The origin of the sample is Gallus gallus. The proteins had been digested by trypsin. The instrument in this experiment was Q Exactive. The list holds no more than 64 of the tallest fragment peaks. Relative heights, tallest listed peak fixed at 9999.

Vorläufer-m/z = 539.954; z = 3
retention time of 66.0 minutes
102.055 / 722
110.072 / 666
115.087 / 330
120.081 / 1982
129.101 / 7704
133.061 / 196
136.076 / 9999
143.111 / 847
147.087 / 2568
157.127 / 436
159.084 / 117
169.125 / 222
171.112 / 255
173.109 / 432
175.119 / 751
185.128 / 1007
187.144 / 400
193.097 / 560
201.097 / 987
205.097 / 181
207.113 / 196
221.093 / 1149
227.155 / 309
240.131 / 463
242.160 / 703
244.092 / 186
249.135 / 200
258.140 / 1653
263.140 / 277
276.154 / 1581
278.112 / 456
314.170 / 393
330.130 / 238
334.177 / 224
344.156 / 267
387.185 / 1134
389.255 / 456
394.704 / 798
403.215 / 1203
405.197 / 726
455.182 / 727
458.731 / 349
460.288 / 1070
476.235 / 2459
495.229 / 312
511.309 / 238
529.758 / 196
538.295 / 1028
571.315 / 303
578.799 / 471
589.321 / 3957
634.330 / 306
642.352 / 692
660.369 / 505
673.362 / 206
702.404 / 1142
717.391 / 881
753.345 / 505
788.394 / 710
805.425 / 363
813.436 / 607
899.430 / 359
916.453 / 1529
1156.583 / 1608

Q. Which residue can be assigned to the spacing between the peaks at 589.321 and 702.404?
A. The difference is 113.083, which corresponds to leucine or isoleucine (L/I), residue mass 113.084.

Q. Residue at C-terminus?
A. Lysine, written K.

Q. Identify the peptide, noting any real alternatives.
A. YGLKPNDQILAEEK
Confidence in the match: very strong
Also possible: none

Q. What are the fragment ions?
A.
102.06 imm(E)
129.10 y1-H2O
136.08 imm(Y)
171.11 internal GL
185.13 internal LA
193.10 a2
221.09 b2
244.09 internal DQ
258.14 y2-H2O
276.15 y2
314.17 internal LAE
330.13 internal AEE
334.18 b3
387.19 y3-H2O
394.70 b7 2+
405.20 y3
458.73 b8 2+
476.24 y4
571.32 y5-H2O
578.80 y10 2+
589.32 y5
634.33 y11-NH3 2+
673.36 b6
702.40 y6
788.39 b7
813.44 y7-NH3
899.43 b8-NH3
916.45 b8
1156.58 y10

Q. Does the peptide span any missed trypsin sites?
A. The peptide contains none.

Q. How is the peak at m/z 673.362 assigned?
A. What appears at m/z 673.362 is b6, namely the first 6 residues (YGLKPN), charge 1+.